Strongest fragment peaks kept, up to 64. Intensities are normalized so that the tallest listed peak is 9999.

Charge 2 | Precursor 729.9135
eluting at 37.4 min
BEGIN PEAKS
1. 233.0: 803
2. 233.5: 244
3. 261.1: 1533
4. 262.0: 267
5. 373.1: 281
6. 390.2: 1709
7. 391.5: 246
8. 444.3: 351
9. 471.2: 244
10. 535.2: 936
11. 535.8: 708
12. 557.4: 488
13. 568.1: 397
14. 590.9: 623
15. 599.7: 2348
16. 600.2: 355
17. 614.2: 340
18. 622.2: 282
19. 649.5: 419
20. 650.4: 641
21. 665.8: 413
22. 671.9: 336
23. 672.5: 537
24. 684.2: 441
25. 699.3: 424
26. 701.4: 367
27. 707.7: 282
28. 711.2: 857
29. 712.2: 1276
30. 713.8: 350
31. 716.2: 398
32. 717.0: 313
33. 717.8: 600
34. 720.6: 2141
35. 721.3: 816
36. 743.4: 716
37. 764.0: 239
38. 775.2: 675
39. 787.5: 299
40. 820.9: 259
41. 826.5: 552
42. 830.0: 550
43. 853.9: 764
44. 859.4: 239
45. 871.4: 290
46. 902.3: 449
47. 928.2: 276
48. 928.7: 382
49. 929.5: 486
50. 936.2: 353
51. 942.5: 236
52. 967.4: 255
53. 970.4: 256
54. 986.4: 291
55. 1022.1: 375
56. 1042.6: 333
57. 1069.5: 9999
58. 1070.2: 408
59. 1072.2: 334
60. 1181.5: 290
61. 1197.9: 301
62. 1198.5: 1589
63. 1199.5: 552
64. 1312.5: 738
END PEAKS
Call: FLEPTQADIALLK (very strong, 99%)
PTMs: none; Chemical formula: C68H111N15O20; Calculated mass: 1457.8130 Da; Explained intensity: 57%; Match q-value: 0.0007; Peptide ends: one end was not made by the enzyme
Labelled peaks:
444.3: y4+
557.4: y5+ +I
672.5: y6+ +D
743.4: y7+ +A
871.4: y8+ +Q
1069.5: y10+ +PT
535.2: y10++
1198.5: y11+ +E
599.7: y11++
261.1: b2+ +FL
390.2: b3+ +E
716.2: b6+ +PTQ
787.5: b7+ +A
902.3: b8+ +D
1312.5: b12+
699.3: b6-NH3+
233.0: a2+
720.6: p-H2O++

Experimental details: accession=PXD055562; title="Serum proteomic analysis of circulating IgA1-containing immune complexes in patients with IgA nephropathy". organism=Homo sapiens. Proteins were digested with trypsin. Spectrometer: LTQ Orbitrap Velos. The fragment scans are low resolution (about ±0.5 m/z).